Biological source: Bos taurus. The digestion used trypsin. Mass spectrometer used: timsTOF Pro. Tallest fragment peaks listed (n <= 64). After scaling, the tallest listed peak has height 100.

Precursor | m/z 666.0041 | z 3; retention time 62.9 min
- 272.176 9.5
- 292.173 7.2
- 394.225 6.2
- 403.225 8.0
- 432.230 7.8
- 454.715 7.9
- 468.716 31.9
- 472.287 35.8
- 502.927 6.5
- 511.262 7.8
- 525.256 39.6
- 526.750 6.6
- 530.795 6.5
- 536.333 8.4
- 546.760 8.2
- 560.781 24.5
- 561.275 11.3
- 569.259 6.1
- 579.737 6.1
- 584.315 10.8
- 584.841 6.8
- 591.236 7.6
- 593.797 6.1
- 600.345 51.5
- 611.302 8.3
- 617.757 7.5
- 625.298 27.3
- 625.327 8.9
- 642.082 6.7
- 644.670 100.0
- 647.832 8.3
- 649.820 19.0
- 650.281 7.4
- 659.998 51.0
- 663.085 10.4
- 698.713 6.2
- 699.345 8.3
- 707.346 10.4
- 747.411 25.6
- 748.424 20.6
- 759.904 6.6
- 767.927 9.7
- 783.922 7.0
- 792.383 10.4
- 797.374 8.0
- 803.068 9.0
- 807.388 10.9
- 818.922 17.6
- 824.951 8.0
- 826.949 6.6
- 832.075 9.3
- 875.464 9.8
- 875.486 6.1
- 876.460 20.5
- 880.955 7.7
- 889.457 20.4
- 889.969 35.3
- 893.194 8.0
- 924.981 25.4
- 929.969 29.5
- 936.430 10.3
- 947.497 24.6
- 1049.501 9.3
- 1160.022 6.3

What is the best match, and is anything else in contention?
M[Oxidation]ADEGRLFLAEFQSIPR
Certainty: 99%

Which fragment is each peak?
ion	m/z
y2	272.176
y4	472.287
y5	600.345
y6	747.411
y7	876.460
y8	947.497
y9(2+)	530.795
y15(2+)	889.457
y16(2+)	924.981
b8	936.430
b8(2+)	468.716
b9	1049.501
b9(2+)	525.256
b10(2+)	560.781
b11(2+)	625.298
y15-NH3(2+)	880.955
b14-H2O(2+)	797.374
precursor-CH4SO(3+)	644.670
precursor-H2O(3+)	659.998

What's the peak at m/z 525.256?
The peak at m/z 525.256 comes from b9(2+), that is, the first 9 residues (MADEGRLFL), charge 2+.

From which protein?
Receptor-type tyrosine-protein phosphatase C (PTPRC, A0AAA9S9Q3), residues 675 to 691.